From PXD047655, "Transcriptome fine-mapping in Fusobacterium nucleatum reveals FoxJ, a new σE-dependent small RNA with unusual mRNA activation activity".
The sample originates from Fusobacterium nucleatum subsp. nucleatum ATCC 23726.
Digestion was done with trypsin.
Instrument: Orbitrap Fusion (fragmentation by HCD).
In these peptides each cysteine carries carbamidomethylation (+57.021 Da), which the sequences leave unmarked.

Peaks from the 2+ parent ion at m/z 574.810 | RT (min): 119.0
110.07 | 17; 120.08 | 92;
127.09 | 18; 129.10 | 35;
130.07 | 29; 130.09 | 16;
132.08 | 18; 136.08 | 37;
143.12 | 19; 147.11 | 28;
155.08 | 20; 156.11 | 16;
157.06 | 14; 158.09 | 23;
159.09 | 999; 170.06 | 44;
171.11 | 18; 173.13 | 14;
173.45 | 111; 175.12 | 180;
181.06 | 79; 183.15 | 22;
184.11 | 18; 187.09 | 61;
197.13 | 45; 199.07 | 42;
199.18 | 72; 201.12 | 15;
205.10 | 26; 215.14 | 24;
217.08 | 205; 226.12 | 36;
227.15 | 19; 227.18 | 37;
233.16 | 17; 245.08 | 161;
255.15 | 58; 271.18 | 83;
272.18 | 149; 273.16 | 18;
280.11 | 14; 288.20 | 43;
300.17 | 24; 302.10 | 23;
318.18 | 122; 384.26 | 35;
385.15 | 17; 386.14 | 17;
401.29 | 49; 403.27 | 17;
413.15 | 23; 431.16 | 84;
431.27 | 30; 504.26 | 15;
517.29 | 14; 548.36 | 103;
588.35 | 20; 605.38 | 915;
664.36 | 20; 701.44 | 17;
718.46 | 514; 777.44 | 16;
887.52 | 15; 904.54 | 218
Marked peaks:
- 175.12: y1
- 288.20: y2
- 401.29: y3
- 548.36: y4
- 605.38: y5
- 718.46: y6
- 904.54: y7
- 245.08: b2
- 431.16: b3
- 158.09: y1-17
- 271.18: y2-17
- 384.26: y3-17
- 588.35: y5-17
- 701.44: y6-17
- 887.52: y7-17
- 413.15: b3-18
- 217.08: a2
- 143.12: int(IG-28)
- 171.11: int(IG)
- 199.18: int(IL-28)
- 205.10: int(GF)
- 227.18: int(IL)
- 272.18: int(WI-28)
- 300.17: int(WI)
- 318.18: int(IGF)
- 431.27: int(IGFI)
- 504.26: int(WIGF)
- 120.08: imm F
- 159.09: imm W
Sequences that fit:
* DEWIGFILR (99%)
PTMs: none
Molecular formula: C55H81N13O14
Explained intensity: 81%
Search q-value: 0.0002
Source protein: Uncharacterized protein (HMPREF0397_1326, D5RDP1)
Residues: 180-188
Observed mass: 1147.605 Da